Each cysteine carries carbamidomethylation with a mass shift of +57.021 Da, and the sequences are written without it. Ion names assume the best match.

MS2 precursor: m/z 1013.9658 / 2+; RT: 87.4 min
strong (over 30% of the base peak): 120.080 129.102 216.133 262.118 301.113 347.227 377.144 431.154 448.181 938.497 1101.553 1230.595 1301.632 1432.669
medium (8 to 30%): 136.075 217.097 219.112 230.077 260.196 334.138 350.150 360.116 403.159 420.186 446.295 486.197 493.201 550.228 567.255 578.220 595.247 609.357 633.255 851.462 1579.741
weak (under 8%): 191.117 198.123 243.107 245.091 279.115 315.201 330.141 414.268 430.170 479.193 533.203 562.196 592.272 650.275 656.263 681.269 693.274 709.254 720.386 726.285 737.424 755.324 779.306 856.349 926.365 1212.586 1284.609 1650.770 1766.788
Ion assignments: 260.196 (y2 +KL), 347.227 (y3 +S), 446.295 (y4 +V), 609.357 (y5 +Y), 851.462 (y7 +NQ), 938.497 (y8 +S), 1101.553 (y9 +Y), 1230.595 (y10 +E), 1301.632 (y11 +A), 1432.669 (y12 +M), 1579.741 (y13 +F), 1650.770 (y14 +A), 262.118 (b2 +FN), 377.144 (b3 +D), 448.181 (b4 +A), 595.247 (b5 +F), 726.285 (b6 +M), 926.365 (b8 +AE), 720.386 (y6-NH3), 1212.586 (y10-H2O), 1284.609 (y11-NH3), 245.091 (b2-NH3), 360.116 (b3-NH3), 430.170 (b4-H2O), 431.154 (b4-NH3), 578.220 (b5-NH3), 420.186 (a4), 567.255 (a5), 191.117 (internal AF-CO), 198.123 (internal SK-H2O), 216.133 (internal SK), 219.112 (internal AF), 230.077 (internal ND), 243.107 (internal NQ), 279.115 (internal FM), 301.113 (internal NDA), 315.201 (internal VSK), 330.141 (internal SNQ), 334.138 (internal DAF), 350.150 (internal AFM), 479.193 (internal FMAE), 493.201 (internal YSNQ), 120.080 (immonium F), 136.075 (immonium Y)
Sequence: FNDAFMAEYSNQYVSKL
Posterior probability: 98%
Modifications: none
Elemental formula: C92H131N21O29S
Monoisotopic mass: 2025.9142 Da
Mass error: +1.4 ppm
Bonds covered: 13 of 16
Protein match: Aminotransferase class I/classII large domain-containing protein (AXG93_4689s1670, A0A176WKI5)
Position in protein: 465-481
Order not fixed by the main ion series: F1-N2, N11-Q12, K16-L17

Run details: The specimen is from Marchantia polymorpha. Experimental condition: run type: fraction series; material: thallus with rhizoids; pooled conditions: Tak-1, Tak-2, Mpfer-1, Mpmri-1; extract: strong cation exchange fractionation; fraction: SCX fraction 8. Protease: trypsin. Mass spectrometer: Q Exactive Plus. Fragmentation method: HCD.